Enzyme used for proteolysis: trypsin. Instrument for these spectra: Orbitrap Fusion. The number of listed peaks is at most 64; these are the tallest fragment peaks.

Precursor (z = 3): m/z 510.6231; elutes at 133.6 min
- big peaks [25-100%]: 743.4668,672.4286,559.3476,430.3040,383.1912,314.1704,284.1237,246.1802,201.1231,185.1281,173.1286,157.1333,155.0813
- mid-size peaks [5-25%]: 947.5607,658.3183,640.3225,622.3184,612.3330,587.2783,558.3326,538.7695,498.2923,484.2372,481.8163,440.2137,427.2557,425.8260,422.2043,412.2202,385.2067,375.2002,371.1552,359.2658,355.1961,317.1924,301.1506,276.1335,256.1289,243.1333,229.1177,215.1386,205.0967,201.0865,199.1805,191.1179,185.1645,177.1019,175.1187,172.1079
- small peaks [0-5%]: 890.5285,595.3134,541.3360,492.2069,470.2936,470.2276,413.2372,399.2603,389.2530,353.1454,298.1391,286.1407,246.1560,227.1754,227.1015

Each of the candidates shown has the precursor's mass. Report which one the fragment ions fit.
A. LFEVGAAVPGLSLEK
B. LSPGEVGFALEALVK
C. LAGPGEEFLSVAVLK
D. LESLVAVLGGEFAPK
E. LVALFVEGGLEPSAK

The answer is B.

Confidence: 99%
Annotated peaks: 155.08 internal-PG | 157.13 internal-AL-CO | 173.13 a2 | 177.10 internal-GF-CO | 185.13 internal-AL | 201.09 internal-EA | 201.12 b2 | 205.10 internal-GF | 215.14 internal-LE-CO | 229.12 internal-EV | 243.13 internal-LE | 246.18 y2 | 276.13 internal-GFA | 284.12 internal-PGE | 286.14 internal-GEV | 314.17 internal-ALE | 355.20 b4 | 359.27 y3 | 371.16 internal-SPGE | 375.20 internal-VGFA | 383.19 internal-PGEV | 385.21 internal-ALEA | 413.24 internal-EALV | 427.26 internal-LEAL | 430.30 y4 | 440.21 internal-PGEVG | 484.24 b5 | 541.34 y5-H2O | 559.35 y5 | 587.28 internal-PGEVGF | 612.33 a7 | 622.32 b7-H2O | 640.32 b7 | 672.43 y6 | 743.47 y7 | 890.53 y8 | 947.56 y9